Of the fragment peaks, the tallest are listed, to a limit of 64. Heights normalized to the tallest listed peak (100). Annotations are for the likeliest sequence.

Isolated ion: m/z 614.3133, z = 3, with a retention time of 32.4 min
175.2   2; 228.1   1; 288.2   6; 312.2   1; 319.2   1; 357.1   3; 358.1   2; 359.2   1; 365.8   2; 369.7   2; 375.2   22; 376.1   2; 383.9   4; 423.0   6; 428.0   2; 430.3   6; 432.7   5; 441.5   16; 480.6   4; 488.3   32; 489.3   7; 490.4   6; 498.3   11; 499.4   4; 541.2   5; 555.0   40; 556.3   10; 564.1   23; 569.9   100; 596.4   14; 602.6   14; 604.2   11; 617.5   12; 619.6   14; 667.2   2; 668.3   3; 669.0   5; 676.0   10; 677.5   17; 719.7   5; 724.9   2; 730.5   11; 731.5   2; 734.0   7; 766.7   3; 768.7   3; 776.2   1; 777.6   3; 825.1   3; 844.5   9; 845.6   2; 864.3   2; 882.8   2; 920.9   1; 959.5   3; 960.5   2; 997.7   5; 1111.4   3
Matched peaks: y2 +LR at 288.2, y3 +S at 375.2, y4 +L at 488.3, y5 +E at 617.5, y6 +L at 730.5, y6^2 at 365.8, y7 +N at 844.5, y7^2 at 423.0, y8 +D at 959.5, b2 +[TMT6plex]-SL at 430.3, b8 at 1111.4, b8^2 at 556.3, b10^2 +LE at 677.5, b11^2 +L at 734.0, b12^2 +S at 777.6, b9-H3PO4^2 at 564.1, b10-H2O^2 at 668.3, b13-H2O^2 at 825.1, y3 M+1 at 376.1, y6 M+1 at 731.5, y7 M+1 at 845.6, y8 M+1 at 960.5
Leading candidate: [TMT6plex]-SLSS[Phospho]PTDNLELSLR - 70%; else [TMT6plex]-SLS[Phospho]SPTDNLELSLR - 15%; else [TMT6plex]-SLSSPT[Phospho]DNLELSLR - 10%
The site of the modification is ambiguous.
Taxon: Homo sapiens

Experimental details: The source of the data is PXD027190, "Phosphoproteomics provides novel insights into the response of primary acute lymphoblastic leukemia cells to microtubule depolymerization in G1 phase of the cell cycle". Sampled organism(s): Homo sapiens. For digestion, trypsin was used. Mass spectrometer: Orbitrap Fusion Lumos. Fragment m/z values are accurate only to about 0.5.